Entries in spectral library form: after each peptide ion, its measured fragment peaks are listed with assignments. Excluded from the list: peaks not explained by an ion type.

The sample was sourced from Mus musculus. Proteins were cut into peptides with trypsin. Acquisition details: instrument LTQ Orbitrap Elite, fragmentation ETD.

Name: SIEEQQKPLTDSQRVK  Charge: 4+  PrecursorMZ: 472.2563
> (218.150;43) [c2]
> (347.193;22) [c3]
> (386.263;89) [z3]
> (476.233;28) [c4]
> (578.338;96) [z10^2]
> (604.299;39) [c5]
> (642.363;47) [z11^2]
> (687.360;19) [c12^2]
> (706.385;20) [z12^2]
> (732.349;100) [c6]
> (751.380;83) [c13^2]
> (770.909;31) [z13^2]
> (829.426;27) [c14^2]
> (835.438;65) [z14^2]
> (878.963;54) [c15^2]
> (957.510;29) [c8]
> (1156.669;40) [z10+H]
> (1284.719;23) [z11+H]
> (1373.672;23) [c12]
Reliability: 0.99

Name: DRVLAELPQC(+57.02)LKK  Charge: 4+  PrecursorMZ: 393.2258
> (131.094;8) [z1]
> (259.189;31) [z2]
> (260.197;21) [z2+H]
> (275.211;8) [y2]
> (289.163;64) [c2]
> (330.686;38) [z5^2]
> (372.273;46) [z3]
> (388.231;42) [c3]
> (388.293;17) [y3]
> (435.755;88) [z7^2]
> (456.271;9) [c8^2]
> (480.285;21) [z12^3]
> (500.272;25) [z8^2]
> (501.316;35) [c4]
> (535.793;41) [z9^2]
> (572.356;26) [c5]
> (592.334;41) [z10^2]
> (641.870;47) [z11^2]
> (656.858;22) [c11^2]
> (660.366;14) [z5]
> (701.396;88) [c6]
> (720.907;100) [c12^2]
> (870.501;23) [z7]
> (911.529;25) [c8]
> (1000.554;9) [z8+H]
> (1039.595;27) [c9]
> (1070.573;6) [z9]
> (1071.592;13) [z9+H]
> (1199.631;13) [c10]
> (1200.633;14) [c10 M+1]
> (1283.749;21) [z11+H]
> (1312.699;18) [c11]
> (1440.808;8) [c12]
Reliability: 0.99